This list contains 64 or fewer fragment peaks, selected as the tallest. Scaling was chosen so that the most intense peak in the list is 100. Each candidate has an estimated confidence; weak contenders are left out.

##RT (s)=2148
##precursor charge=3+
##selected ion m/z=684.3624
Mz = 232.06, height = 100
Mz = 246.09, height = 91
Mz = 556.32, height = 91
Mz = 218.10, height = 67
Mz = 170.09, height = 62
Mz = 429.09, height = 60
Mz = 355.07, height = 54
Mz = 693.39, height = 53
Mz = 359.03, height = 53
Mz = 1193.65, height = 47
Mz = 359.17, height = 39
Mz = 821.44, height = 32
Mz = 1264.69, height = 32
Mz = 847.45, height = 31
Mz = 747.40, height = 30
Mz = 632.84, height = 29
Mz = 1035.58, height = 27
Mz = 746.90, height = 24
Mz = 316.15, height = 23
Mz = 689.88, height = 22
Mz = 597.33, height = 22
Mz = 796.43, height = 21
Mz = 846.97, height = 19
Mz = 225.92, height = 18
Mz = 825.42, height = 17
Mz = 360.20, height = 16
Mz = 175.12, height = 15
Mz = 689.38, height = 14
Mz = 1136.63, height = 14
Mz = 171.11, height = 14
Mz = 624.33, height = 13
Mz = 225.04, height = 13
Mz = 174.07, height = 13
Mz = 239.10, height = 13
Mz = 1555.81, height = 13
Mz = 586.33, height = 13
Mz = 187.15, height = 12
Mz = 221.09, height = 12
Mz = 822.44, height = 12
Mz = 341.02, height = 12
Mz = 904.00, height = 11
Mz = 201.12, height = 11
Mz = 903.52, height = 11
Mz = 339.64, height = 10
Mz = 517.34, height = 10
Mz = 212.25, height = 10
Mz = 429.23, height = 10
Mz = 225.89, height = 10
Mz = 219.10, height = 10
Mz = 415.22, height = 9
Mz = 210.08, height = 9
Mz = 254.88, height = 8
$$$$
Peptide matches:
* NMITVDLAGTTLQHPVNAR (prob. 99%)
Mods: none; Formula: C87H147N27O28S; Theoretical neutral mass: 2050.0630 Da; Precursor mass error: +1.2 ppm; Explained intensity: 53%; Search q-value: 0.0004; Measured neutral mass: 2050.065 Da; Order not shown by the fragments: N1-M2, T11-L12, P15-V16, N17-A18
Labelled peaks: y1 at 175.12; int. TV at 201.12; a2 at 218.10; b2 at 246.09; int. TVD at 316.15; b3 at 359.17; y3 at 360.20; y5 at 556.32; y11++ at 597.33; y12-NH3++ at 624.33; y12++ at 632.84; y13++ at 689.38; y13++ iso1 at 689.88; y6 at 693.39; y14++ at 746.90; y15++ at 796.43; y7 at 821.44; y16++ at 846.97; y17++ at 903.52; y9 at 1035.58; y10 at 1136.63; y11 at 1193.65; y12 at 1264.69

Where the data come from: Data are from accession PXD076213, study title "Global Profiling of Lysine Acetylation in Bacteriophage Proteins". Proteolytic enzyme: trypsin. Spectra were recorded on Q Exactive HF using HCD fragmentation.